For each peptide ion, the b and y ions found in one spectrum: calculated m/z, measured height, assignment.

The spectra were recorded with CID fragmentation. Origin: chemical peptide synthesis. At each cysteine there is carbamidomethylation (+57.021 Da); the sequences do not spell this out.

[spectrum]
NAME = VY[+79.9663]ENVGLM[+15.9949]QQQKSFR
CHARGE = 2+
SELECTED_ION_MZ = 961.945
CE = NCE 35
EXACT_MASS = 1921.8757
# mass,I,annotation
322.187,6,y(2)
343.105,10,b(2)
409.219,22,y(3)
472.148,10,b(3)
537.314,13,y(4)
586.191,22,b(4)
619.819,5,y(10) 2+
665.373,16,y(5)
669.353,7,y(11) 2+
685.259,24,b(5)
726.375,14,y(12) 2+
742.281,6,b(6)
757.839,2,b(12) 2+
790.896,11,y(13) 2+
793.432,17,y(6)
801.355,1,b(13) 2+
855.365,10,b(7)
912.411,74,y(14) 2+
921.490,100,y(7)
1002.400,4,b(8)
1068.526,24,y(8)
1130.459,3,b(9)
1181.609,9,y(9)
1238.631,70,y(10)
1258.517,4,b(10)
1337.699,11,y(11)
1386.576,4,b(11)
1451.742,4,y(12)
1514.671,3,b(12)
1748.771,2,b(14)

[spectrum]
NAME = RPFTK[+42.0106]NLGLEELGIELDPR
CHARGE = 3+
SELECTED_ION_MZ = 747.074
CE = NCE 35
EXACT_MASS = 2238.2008
# mass,I,annotation
254.161,1,b(2)
272.172,37,y(2)
315.166,1,y(5) 2+
371.708,3,y(6) 2+
387.199,18,y(3)
400.219,3,y(7) 2+
401.230,1,b(3)
450.259,1,b(7) 2+
456.761,4,y(8) 2+
478.769,2,b(8) 2+
500.283,24,y(4)
502.277,3,b(4)
521.282,2,y(9) 2+
535.311,7,b(9) 2+
585.804,5,y(10) 2+
599.833,9,b(10) 2+
629.325,41,y(5)
642.346,6,y(11) 2+
664.354,58,b(11) 2+
670.856,7,y(12) 2+
672.383,9,b(5)
720.896,85,b(12) 2+
784.420,3,y(14) 2+
786.426,5,b(6)
799.431,52,y(7)
805.949,35,b(14) 2+
869.473,4,y(15) 2+
870.470,65,b(15) 2+
899.510,5,b(7)
912.515,13,y(8)
919.997,5,y(16) 2+
927.012,97,b(16) 2+
956.531,3,b(8)
984.525,100,b(17) 2+
993.531,1,y(17) 2+
1033.052,4,b(18) 2+
1041.557,6,y(9)
1069.615,6,b(9)
1170.600,3,y(10)
1198.658,3,b(10)
1283.684,1,y(11)
1327.700,2,b(11)
1440.785,1,b(12)

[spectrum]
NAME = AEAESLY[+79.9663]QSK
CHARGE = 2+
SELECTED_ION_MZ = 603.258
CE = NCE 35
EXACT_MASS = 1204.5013
# mass,I,annotation
201.087,24,b(2)
234.145,6,y(2)
272.124,13,b(3)
362.203,6,y(3)
401.167,26,b(4)
403.178,2,y(6) 2+
467.700,2,y(7) 2+
488.199,6,b(5)
503.218,43,y(8) 2+
567.739,4,y(9) 2+
718.317,24,y(5)
805.349,100,y(6)
844.312,8,b(7)
934.392,22,y(7)
972.371,8,b(8)
1005.429,51,y(8)
1059.403,9,b(9)

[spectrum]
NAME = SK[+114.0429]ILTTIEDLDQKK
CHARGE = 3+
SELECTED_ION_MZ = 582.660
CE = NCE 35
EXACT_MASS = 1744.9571
# mass,I,annotation
222.134,2,b(3) 2+
316.192,3,y(5) 2+
330.177,4,b(2)
373.706,2,y(6) 2+
403.266,3,y(3)
438.227,4,y(7) 2+
443.261,5,b(3)
494.769,3,y(8) 2+
500.787,2,b(8) 2+
518.293,4,y(4)
545.293,100,y(9) 2+
556.345,7,b(4)
558.301,7,b(9) 2+
595.817,4,y(10) 2+
614.843,1,b(10) 2+
631.377,3,y(5)
652.359,17,y(11) 2+
657.393,2,b(5)
672.356,3,b(11) 2+
708.901,23,y(12) 2+
736.386,15,b(12) 2+
746.404,5,y(6)
758.441,5,b(6)
800.433,2,b(13) 2+
871.525,3,b(7)
875.447,5,y(7)
1115.594,1,b(9)

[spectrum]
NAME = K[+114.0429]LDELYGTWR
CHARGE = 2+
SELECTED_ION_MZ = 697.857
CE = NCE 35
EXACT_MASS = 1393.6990
# mass,I,annotation
341.669,2,y(5) 2+
356.229,29,b(2)
357.195,6,b(5) 2+
361.198,17,y(2)
462.246,13,y(3)
462.732,2,y(7) 2+
467.237,3,b(7) 2+
471.256,21,b(3)
517.761,1,b(8) 2+
519.267,91,y(4)
520.246,20,y(8) 2+
576.788,19,y(9) 2+
600.299,14,b(4)
610.801,1,b(9) 2+
682.331,76,y(5)
713.383,27,b(5)
795.415,36,y(6)
876.446,46,b(6)
924.457,32,y(7)
933.468,8,b(7)
1034.515,13,b(8)
1039.484,100,y(8)
1152.568,8,y(9)
1220.595,6,b(9)

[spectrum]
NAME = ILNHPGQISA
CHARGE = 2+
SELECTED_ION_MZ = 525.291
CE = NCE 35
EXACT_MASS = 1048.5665
# mass,I,annotation
177.087,27,y(2)
227.175,15,b(2)
290.171,12,y(3)
316.679,1,b(6) 2+
341.218,4,b(3)
355.185,2,y(7) 2+
380.709,8,b(7) 2+
412.206,6,y(8) 2+
418.230,5,y(4)
437.251,53,b(8) 2+
468.749,7,y(9) 2+
475.251,5,y(5)
478.277,27,b(4)
480.767,83,b(9) 2+
572.304,29,y(6)
575.330,2,b(5)
632.352,2,b(6)
709.363,7,y(7)
760.410,45,b(7)
823.406,61,y(8)
873.494,100,b(8)
936.490,5,y(9)
960.526,2,b(9)

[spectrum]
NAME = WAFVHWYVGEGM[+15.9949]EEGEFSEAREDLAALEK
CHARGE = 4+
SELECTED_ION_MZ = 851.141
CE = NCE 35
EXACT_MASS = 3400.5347
# mass,I,annotation
372.540,1,y(10) 3+
389.239,3,y(3)
405.192,3,b(3)
414.203,4,b(6) 2+
415.554,3,y(11) 3+
444.737,3,y(8) 2+
460.277,1,y(4)
495.735,3,b(7) 2+
504.261,4,b(4)
522.788,8,y(9) 2+
531.314,10,y(5)
536.602,4,y(14) 3+
545.269,6,b(8) 2+
555.609,3,y(15) 3+
558.306,14,y(10) 2+
598.623,5,y(16) 3+
622.828,8,y(11) 2+
638.301,13,b(10) 2+
641.319,10,b(5)
644.398,10,y(6)
666.812,25,b(11) 2+
690.649,4,y(18) 3+
709.656,39,y(19) 3+
739.878,31,y(13) 2+
740.329,40,b(12) 2+
752.671,14,y(20) 3+
759.425,18,y(7)
771.678,82,y(21) 3+
804.399,1,y(14) 2+
804.851,100,b(13) 2+
827.399,25,b(6)
832.910,68,y(15) 2+
838.699,4,b(21) 3+
859.055,5,y(23) 3+
869.372,10,b(14) 2+
881.713,8,b(22) 3+
888.467,9,y(8)
897.431,71,y(16) 2+
921.081,17,y(24) 3+
957.750,9,b(24) 3+
961.953,44,y(17) 2+
962.404,92,b(16) 2+
966.768,19,y(25) 3+
981.429,9,b(25) 3+
990.462,29,b(7)
999.791,18,y(26) 3+
1035.470,32,y(18) 2+
1042.803,13,b(27) 3+
1044.568,9,y(9)
1063.981,69,y(19) 2+
1072.492,29,y(28) 3+
1079.454,16,b(18) 2+
1085.817,9,b(28) 3+
1089.531,47,b(8)
1115.605,5,y(10)
1128.502,13,y(20) 2+
1143.975,4,b(19) 2+
1146.552,17,b(9)
1157.013,22,y(21) 2+
1179.494,5,b(20) 2+
1206.547,10,y(22) 2+
1244.648,3,y(11)
1275.595,14,b(10)
1322.066,3,b(22) 2+
1331.680,3,y(12)
1332.616,9,b(11)
1379.579,3,b(23) 2+
1381.119,3,y(24) 2+
1499.182,3,y(26) 2+

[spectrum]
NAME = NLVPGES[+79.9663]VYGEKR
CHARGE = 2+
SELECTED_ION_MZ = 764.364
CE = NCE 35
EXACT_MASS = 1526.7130
# mass,I,annotation
228.134,2,b(2)
303.214,3,y(2)
327.203,15,b(3)
489.278,2,y(4)
552.740,49,y(9) 2+
601.266,100,y(10) 2+
650.800,12,y(11) 2+
652.341,4,y(5)
707.342,5,y(12) 2+
751.410,2,y(6)
918.408,2,y(7)
1104.472,8,y(9)
1201.525,34,y(10)
1300.593,1,y(11)

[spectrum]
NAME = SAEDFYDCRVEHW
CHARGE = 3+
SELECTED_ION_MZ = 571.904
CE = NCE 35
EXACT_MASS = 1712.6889
# mass,I,annotation
205.097,1,y(1)
288.119,3,b(3)
342.156,1,y(2)
403.146,3,b(4)
443.703,17,y(6) 2+
501.217,13,y(7) 2+
550.214,5,b(5)
582.748,23,y(8) 2+
656.282,13,y(9) 2+
713.278,3,b(6)
713.796,33,y(10) 2+
726.368,3,y(5)
755.307,5,b(12) 2+
778.317,100,y(11) 2+
813.836,7,y(12) 2+
828.305,2,b(7)

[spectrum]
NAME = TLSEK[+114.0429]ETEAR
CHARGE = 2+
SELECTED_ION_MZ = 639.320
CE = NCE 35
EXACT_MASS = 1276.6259
# mass,I,annotation
215.139,2,b(2)
246.156,6,y(2)
375.199,6,y(3)
424.217,9,y(6) 2+
476.246,14,y(4)
488.738,2,y(7) 2+
532.254,100,y(8) 2+
588.796,6,y(9) 2+
605.289,19,y(5)
673.352,6,b(5)
802.394,5,b(6)
847.427,10,y(6)
903.442,3,b(7)
976.469,6,y(7)
1032.484,8,b(8)
1063.501,26,y(8)
1103.521,4,b(9)

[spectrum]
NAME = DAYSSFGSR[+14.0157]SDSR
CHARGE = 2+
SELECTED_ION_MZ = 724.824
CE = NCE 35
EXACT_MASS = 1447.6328
# mass,I,annotation
262.151,47,y(2)
350.135,1,b(3)
463.228,1,y(8) 2+
464.210,2,y(4)
631.792,2,y(11) 2+
667.310,34,y(12) 2+
671.267,1,b(6)
985.437,1,b(9)
1072.469,12,b(10)
1187.496,100,b(11)
1274.528,1,b(12)

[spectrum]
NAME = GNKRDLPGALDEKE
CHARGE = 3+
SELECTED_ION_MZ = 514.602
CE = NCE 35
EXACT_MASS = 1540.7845
# mass,I,annotation
148.060,2,y(1)
228.638,1,b(4) 2+
276.155,5,y(2)
286.151,8,b(5) 2+
300.167,1,b(3)
317.158,3,y(5) 2+
342.693,10,b(6) 2+
352.677,2,y(6) 2+
381.187,4,y(7) 2+
391.219,15,b(7) 2+
405.198,35,y(3)
419.730,5,b(8) 2+
429.714,41,y(8) 2+
455.249,22,b(9) 2+
456.268,10,b(4)
486.256,20,y(9) 2+
520.225,5,y(4)
569.304,100,b(11) 2+
571.295,15,b(5)
621.820,3,y(11) 2+
633.309,48,y(5)
684.379,35,b(6)
685.867,15,y(12) 2+
697.873,56,b(13) 2+
704.346,5,y(6)
761.368,13,y(7)
781.432,2,b(7)
838.453,1,b(8)
858.420,12,y(8)
909.490,4,b(9)
971.504,1,y(9)
1137.601,2,b(11)

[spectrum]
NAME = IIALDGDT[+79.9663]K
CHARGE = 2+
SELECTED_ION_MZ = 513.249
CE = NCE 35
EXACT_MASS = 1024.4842
# mass,I,annotation
227.175,28,b(2)
298.213,10,b(3)
328.127,1,y(2)
400.165,2,y(7) 2+
411.297,4,b(4)
500.175,6,y(4)
526.324,2,b(5)
615.202,14,y(5)
698.372,2,b(7)
728.286,13,y(6)
799.323,100,y(7)
912.407,3,y(8)

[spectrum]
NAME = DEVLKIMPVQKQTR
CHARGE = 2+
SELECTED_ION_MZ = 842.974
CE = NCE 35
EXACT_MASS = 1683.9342
# mass,I,annotation
245.077,5,b(2)
344.145,18,b(3)
404.225,2,y(3)
428.754,3,y(7) 2+
457.229,11,b(4)
494.274,2,y(8) 2+
532.320,3,y(4)
550.816,3,y(9) 2+
585.324,7,b(5)
614.863,21,y(10) 2+
660.379,4,y(5)
671.405,20,y(11) 2+
698.408,30,b(6)
720.940,17,y(12) 2+
755.919,1,b(13) 2+
759.447,2,y(6)
785.461,30,y(13) 2+
829.449,12,b(7)
856.500,83,y(7)
987.540,100,y(8)
1025.570,1,b(9)
1100.625,76,y(9)
1228.719,19,y(10)
1281.724,2,b(11)
1341.803,3,y(11)
1510.830,2,b(13)